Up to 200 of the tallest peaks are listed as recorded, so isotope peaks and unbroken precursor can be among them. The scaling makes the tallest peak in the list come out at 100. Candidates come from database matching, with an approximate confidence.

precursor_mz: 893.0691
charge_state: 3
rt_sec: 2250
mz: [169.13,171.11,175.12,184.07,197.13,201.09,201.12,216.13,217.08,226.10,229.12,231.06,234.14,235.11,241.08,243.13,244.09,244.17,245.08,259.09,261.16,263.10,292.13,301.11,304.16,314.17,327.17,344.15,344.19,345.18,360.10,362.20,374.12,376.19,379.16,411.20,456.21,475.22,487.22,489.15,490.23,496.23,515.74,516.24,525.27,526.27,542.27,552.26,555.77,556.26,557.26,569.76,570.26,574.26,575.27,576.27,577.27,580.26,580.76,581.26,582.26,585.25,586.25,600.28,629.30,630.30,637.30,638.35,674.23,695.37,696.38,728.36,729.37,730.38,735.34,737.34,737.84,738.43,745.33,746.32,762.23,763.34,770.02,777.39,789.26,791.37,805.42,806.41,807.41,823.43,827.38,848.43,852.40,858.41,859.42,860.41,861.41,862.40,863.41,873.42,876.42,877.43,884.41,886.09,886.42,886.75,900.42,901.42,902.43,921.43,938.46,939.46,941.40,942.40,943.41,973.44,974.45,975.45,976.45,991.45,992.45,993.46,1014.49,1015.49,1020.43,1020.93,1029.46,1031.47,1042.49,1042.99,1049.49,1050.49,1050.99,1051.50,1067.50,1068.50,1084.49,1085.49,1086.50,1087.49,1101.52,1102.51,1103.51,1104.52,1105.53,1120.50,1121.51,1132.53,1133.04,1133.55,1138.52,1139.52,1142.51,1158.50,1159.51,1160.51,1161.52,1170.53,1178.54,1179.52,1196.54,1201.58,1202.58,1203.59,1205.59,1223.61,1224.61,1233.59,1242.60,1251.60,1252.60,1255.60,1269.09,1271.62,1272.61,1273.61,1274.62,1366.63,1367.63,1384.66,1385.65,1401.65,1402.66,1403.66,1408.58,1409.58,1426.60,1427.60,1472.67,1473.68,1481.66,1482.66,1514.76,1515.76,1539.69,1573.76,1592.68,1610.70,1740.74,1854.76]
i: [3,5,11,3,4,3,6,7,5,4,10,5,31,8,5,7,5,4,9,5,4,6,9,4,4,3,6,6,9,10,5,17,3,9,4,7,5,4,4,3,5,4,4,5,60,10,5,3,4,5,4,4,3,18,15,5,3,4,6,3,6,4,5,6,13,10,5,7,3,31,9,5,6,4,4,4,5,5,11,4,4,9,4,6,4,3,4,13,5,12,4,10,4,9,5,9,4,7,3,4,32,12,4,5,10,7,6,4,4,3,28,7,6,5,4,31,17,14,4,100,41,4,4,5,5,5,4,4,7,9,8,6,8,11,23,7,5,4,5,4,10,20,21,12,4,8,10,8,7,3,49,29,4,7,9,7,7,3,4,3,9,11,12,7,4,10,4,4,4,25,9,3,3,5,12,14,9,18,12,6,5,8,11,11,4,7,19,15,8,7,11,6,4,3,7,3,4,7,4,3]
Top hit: EAQRDYLDFLDDEEDQGIYQSK, 0.99
Modifications: none
Formula: C115H169N29O45
Calculated mass: 2676.1827 Da
Bonds covered: 17 of 21
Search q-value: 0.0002
From protein: DNA replication licensing factor MCM3 (MCM3, P25205)
Protein positions: 14-35
Taxon: Homo sapiens
Measured neutral mass: 2676.185 Da
Order taken from the database: E1-A2, Q3-D5, S21-K22
Annotation: 234.14 y2 | 362.20 y3 | 525.27 y4 | 638.35 y5 | 695.37 y6 | 823.43 y7 | 938.46 y8 | 1067.50 y9 | 1196.54 y10 | 1426.60 y12 | 1539.69 y13 | 201.09 b2 | 600.28 b5 | 763.34 b6 | 876.42 b7 | 991.45 b8 | 496.23 b8^2+ | 1138.52 b9 | 569.76 b9^2+ | 1251.60 b10 | 1366.63 b11 | 1481.66 b12 | 1610.70 b13 | 1854.76 b15 | 1020.43 b17^2+ | 1158.50 b19^2+ | 216.13 y2-18 | 344.19 y3-18 | 345.18 y3-17 | 805.42 y7-18 | 806.41 y7-17 | 921.43 y8-17 | 1049.49 y9-18 | 1178.54 y10-18 | 1179.52 y10-17 | 1408.58 y12-18 | 1409.58 y12-17 | 582.26 b5-18 | 292.13 b5-17^2+ | 745.33 b6-18 | 858.41 b7-18 | 973.44 b8-18 | 487.22 b8-18^2+ | 1120.50 b9-18 | 1233.59 b10-18 | 1592.68 b13-18 | 735.34 a6 | 848.43 a7 | 1223.61 a10 | 171.11 int(GI) | 201.12 int(LD-28) | 217.08 int(DE-28) | 229.12 int(LD) | 231.06 int(DD) | 235.11 int(DF-28) | 241.08 int(EE-18) | 244.09 int(DQ) | 245.08 int(DE) | 259.09 int(EE) | 261.16 int(FL) | 263.10 int(DF) | 301.11 int(DQG) | 344.15 int(LDD) | 360.10 int(DDE) | 374.12 int(DEE) | 376.19 int(LDF) | 379.16 int(YQS) | 489.15 int(DDEE) | 526.27 y4 iso1 | 570.26 b9^2+ iso1 | 696.38 y6 iso1 | 807.41 y7-17 iso1 | 859.42 b7-18 iso1 | 877.43 b7 iso1 | 939.46 y8 iso1 | 974.45 b8-18 iso1 | 975.45 b8-18 iso2 | 976.45 b8-18 iso3 | 992.45 b8 iso1 | 993.46 b8 iso2 | 1020.93 b17^2+ iso1 | 1050.49 y9-18 iso1 | 1068.50 y9 iso1 | 1121.51 b9-18 iso1 | 1139.52 b9 iso1 | 1224.61 a10 iso1 | 1252.60 b10 iso1 | 1367.63 b11 iso1 | 1427.60 y12 iso1 | 1482.66 b12 iso1

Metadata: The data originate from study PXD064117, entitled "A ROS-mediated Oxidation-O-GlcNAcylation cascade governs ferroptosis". Source organism: Homo sapiens. The study examines how ferroptosis-induced reactive oxygen species oxidise and activate O-GlcNAc transferase (OGT), which O-GlcNAcylates FOXK2 to drive SLC7A11 transcription and ferroptosis resistance in hepatocellular carcinoma. Immunoprecipitated FOXK2 and gel-purified OGT were digested and analysed by LC-MS/MS to map O-GlcNAcylation and oxidation sites. Sample details: material: gel band of OGT protein; extract: SDS-PAGE in-gel trypsin digest. Digestion: trypsin. Mass spectrometer: Orbitrap Fusion Lumos. Fragmentation method: HCD.